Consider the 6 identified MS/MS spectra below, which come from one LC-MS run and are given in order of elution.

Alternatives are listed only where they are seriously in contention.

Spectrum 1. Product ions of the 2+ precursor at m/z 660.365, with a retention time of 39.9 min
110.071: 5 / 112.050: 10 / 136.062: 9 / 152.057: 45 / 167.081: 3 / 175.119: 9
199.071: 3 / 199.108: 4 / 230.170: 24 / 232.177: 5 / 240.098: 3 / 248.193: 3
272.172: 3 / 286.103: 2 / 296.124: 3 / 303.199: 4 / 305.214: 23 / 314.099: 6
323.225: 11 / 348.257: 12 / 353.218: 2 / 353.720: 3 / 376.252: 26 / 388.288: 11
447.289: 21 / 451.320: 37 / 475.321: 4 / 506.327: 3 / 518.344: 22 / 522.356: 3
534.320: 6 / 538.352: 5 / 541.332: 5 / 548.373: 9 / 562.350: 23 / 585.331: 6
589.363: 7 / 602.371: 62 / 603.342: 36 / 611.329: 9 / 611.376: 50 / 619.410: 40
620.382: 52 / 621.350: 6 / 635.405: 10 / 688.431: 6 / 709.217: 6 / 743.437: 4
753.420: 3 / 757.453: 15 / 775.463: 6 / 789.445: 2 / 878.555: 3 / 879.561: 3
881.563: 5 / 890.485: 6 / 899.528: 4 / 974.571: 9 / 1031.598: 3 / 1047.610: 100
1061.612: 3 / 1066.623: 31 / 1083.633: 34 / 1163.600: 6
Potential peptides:
* [TMTpro]-AASS[Phospho]PAK[TMTpro] | very high
Monoisotopic mass: 1318.7143 Da; Backbone bonds with an ion: 6 of 6; Source protein: Adiponectin receptor protein 1 (Adipor1, Q91VH1)
Fragment matches: 305.214: intact tag; 348.257: a1; 376.252: b1; 447.289: b2; 451.320: y1; 506.327: a3; 522.356: y2; 534.320: b3; 603.342: b4-H3PO4; 611.376: precursor-H3PO4^2; 619.410: y3; 688.431: y4-H3PO4; 775.463: y5-H3PO4

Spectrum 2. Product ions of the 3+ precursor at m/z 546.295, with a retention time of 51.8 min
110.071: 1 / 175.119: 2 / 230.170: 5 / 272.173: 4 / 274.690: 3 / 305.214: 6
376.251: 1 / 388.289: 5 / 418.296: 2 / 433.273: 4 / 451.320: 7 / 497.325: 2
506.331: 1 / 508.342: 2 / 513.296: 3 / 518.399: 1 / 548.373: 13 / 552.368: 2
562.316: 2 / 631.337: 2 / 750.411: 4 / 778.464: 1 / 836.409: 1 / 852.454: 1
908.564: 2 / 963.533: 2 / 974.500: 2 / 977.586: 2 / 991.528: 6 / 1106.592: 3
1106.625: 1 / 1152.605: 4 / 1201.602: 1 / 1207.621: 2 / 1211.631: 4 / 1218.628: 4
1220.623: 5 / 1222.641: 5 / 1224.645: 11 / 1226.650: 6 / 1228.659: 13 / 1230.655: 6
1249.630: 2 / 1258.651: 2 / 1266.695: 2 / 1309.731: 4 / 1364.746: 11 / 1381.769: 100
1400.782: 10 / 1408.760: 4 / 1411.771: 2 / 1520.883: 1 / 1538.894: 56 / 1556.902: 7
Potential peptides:
* [TMTpro]-QES[Phospho]FGRPK[TMTpro] | high
Monoisotopic mass: 1635.8631 Da; Backbone bonds with an ion: 5 of 7; Source protein: Cdc42 effector protein 3 (Cdc42ep3, Q9CQC5)
Fragment matches: 274.690: y2^2; 305.214: intact tag; 433.273: b1; 451.320: y1; 548.373: y2; 562.316: b2; 631.337: b3-H3PO4; 908.564: y5; 977.586: y6-H3PO4; 991.528: b6-H3PO4; 1106.625: y7-H3PO4

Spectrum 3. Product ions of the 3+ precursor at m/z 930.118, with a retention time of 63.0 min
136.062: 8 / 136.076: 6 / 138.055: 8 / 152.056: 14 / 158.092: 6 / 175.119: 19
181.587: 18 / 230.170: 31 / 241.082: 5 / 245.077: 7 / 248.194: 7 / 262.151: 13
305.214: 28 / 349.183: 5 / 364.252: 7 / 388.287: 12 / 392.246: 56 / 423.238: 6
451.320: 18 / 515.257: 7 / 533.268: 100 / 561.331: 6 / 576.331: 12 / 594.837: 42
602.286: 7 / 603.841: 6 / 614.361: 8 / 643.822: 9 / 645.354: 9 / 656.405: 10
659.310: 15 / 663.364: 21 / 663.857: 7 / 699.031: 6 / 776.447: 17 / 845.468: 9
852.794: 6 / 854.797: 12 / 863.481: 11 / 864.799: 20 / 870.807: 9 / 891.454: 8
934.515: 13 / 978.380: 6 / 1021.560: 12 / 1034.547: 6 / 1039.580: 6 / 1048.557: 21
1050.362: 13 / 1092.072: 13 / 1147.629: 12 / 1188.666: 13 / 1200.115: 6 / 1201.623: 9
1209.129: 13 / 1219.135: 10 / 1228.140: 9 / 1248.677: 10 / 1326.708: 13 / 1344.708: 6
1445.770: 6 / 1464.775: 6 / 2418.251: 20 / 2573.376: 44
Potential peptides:
* [TMTpro]-SPSSLSANVTSS[Phospho]PK[TMTpro]GS[Phospho]PSSSR | high
Monoisotopic mass: 2787.3338 Da; Backbone bonds with an ion: 14 of 20; Source protein: Ubiquitin carboxyl-terminal hydrolase 32 (Usp32, F8VPZ3)
Fragment matches: 158.092: y1-NH3; 175.119: y1; 262.151: y2; 305.214: intact tag; 349.183: y3; 364.252: a1; 392.246: b1; 515.257: y5-H2O; 533.268: y5; 576.331: b3; 594.837: y9-H3PO4^2; 602.286: y6-H3PO4; 643.822: y9^2; 645.354: b4-H2O; 659.310: y7-H3PO4; 663.364: b4; 776.447: b5; 845.468: b6-H2O; 863.481: b6; 934.515: b7; 1048.557: b8; 1147.629: b9; 1188.666: y9-H3PO4; 1248.677: b10

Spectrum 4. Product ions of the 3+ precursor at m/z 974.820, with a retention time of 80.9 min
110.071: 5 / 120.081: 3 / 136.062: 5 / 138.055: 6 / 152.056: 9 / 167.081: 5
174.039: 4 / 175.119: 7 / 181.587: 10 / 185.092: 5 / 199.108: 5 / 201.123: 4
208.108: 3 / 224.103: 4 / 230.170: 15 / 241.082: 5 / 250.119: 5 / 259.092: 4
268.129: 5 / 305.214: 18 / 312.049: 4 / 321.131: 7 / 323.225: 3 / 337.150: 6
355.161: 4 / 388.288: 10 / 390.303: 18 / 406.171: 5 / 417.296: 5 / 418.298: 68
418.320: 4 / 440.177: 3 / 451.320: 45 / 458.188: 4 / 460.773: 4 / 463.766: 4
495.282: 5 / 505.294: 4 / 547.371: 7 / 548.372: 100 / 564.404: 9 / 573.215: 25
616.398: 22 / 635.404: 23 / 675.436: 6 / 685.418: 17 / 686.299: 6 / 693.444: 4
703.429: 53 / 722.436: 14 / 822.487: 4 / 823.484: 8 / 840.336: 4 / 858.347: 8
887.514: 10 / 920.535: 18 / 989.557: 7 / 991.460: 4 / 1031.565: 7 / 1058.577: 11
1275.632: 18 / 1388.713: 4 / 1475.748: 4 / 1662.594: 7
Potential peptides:
* [TMTpro]-LPTSPSGSEDLSSVSSS[Phospho]PTSSPK[TMTpro] | high
Monoisotopic mass: 2921.4404 Da; Backbone bonds with an ion: 14 of 22; Source protein: KAT8 regulatory NSL complex subunit 3 (Kansl3, A2RSY1)
Fragment matches: 167.081: internal SP-H2O; 185.092: internal SP; 199.108: internal PT; 201.123: internal LS; 305.214: intact tag; 390.303: a1; 418.298: b1; 451.320: y1; 458.188: internal PSGSE; 460.773: y6^2; 495.282: y7-H3PO4^2; 548.372: y2; 573.215: internal PSGSED; 616.398: b3; 635.404: y3; 675.436: a4; 685.418: b4-H2O; 703.429: b4; 722.436: y4; 823.484: y5; 887.514: b6; 920.535: y6; 989.557: y7-H3PO4; 1031.565: b8; 1275.632: b10; 1388.713: b11; 1475.748: b12

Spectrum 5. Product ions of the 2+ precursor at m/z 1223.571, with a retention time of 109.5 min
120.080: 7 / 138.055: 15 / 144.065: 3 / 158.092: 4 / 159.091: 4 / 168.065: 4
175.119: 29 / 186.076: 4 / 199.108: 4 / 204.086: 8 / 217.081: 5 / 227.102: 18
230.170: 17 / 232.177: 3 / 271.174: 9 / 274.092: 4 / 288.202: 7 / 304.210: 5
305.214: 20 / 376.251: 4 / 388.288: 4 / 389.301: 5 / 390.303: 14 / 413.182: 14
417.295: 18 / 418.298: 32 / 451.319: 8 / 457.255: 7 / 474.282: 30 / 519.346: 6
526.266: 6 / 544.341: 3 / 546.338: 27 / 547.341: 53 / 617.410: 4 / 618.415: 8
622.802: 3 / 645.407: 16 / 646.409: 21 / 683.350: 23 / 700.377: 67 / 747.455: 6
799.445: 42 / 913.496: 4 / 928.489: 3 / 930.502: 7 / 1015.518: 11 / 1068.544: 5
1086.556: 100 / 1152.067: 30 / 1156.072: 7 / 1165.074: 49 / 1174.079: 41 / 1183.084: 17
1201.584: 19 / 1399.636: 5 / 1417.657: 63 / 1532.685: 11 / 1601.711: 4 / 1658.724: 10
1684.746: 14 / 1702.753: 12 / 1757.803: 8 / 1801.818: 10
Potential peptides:
* [TMTpro]-LEVTS[Phospho]DSEDASEVPEWLR | very high
Monoisotopic mass: 2445.1273 Da; Backbone bonds with an ion: 15 of 17; Source protein: Kinesin family member 13B (Kif13b, A0A286YCV9)
Fragment matches: 158.092: y1-NH3; 159.091: imm. W; 175.119: y1; 199.108: internal PE-CO; 217.081: internal SE; 227.102: internal PE; 271.174: y2-NH3; 288.202: y2; 305.214: intact tag; 390.303: a1; 413.182: internal PEW; 418.298: b1; 457.255: y3-NH3; 474.282: y3; 519.346: a2; 526.266: internal PEWL; 547.341: b2; 618.415: a3; 646.409: b3; 683.350: y5-NH3; 700.377: y5; 747.455: b4; 799.445: y6; 928.489: y7; 1015.518: y8; 1068.544: y9-H2O; 1086.556: y9; 1201.584: y10; 1399.636: y12-H2O; 1417.657: y12; 1532.685: y13; 1601.711: y14-H3PO4; 1702.753: y15-H3PO4; 1801.818: y16-H3PO4

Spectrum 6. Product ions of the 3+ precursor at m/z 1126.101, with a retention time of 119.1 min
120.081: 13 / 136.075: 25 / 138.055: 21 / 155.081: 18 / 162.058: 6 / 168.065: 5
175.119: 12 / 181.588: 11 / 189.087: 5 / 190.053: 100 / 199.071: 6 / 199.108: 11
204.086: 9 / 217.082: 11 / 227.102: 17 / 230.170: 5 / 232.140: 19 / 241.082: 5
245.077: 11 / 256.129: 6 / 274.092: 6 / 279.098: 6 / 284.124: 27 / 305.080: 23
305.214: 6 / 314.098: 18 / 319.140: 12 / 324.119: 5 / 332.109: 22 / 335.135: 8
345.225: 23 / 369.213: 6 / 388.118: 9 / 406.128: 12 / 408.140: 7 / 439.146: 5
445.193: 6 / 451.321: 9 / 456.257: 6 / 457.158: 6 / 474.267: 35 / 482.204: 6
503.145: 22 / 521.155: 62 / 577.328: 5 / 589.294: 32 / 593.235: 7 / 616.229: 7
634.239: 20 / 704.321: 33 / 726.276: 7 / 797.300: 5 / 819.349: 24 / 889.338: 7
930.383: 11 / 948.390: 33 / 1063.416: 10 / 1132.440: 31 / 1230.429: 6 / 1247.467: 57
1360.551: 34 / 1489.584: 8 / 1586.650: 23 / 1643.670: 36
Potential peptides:
* [Acetyl]-M[Oxidation]DTDLYDEFGNYIGPELDS[Phospho]DEDDDELGR | very high
Monoisotopic mass: 3375.2810 Da; Backbone bonds with an ion: 15 of 27; Source protein: 116 kDa U5 small nuclear ribonucleoprotein component (Eftud2, O08810)
Fragment matches: 120.081: imm. F; 136.075: imm. Y; 155.081: internal GP; 162.058: a1; 175.119: y1; 189.087: internal DT-CO; 190.053: b1; 199.071: internal DT-H2O; 199.108: internal PE-CO; 217.082: internal DT; 227.102: internal PE; 232.140: y2; 241.082: b2-CH4SO; 245.077: internal DE; 279.098: internal YD; 284.124: internal GPE; 305.080: b2; 314.098: internal DTD-H2O; 319.140: internal FGN; 332.109: internal DTD; 335.135: internal GNY; 345.225: y3; 388.118: b3-H2O; 406.128: b3; 408.140: internal YDE; 445.193: internal DTDL; 456.257: y4-H2O; 457.158: b4-CH4SO; 474.267: y4; 482.204: internal FGNY; 503.145: b4-H2O; 521.155: b4; 589.294: y5; 616.229: b5-H2O; 634.239: b5; 704.321: y6; 797.300: b6; 819.349: y7; 930.383: y8-H2O; 948.390: y8; 1063.416: y9; 1132.440: y10-H3PO4; 1247.467: y11-H3PO4; 1360.551: y12-H3PO4; 1489.584: y13-H3PO4; 1586.650: y14-H3PO4; 1643.670: y15-H3PO4

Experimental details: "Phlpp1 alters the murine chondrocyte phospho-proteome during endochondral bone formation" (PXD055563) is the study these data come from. Sample organism: Mus musculus. Sample details: material: chondrocytes; extract: phosphopeptide enriched (Fe-NTA); fraction: 10. The enzyme used for digestion was trypsin. Measurements were performed with Orbitrap Fusion Lumos as the instrument.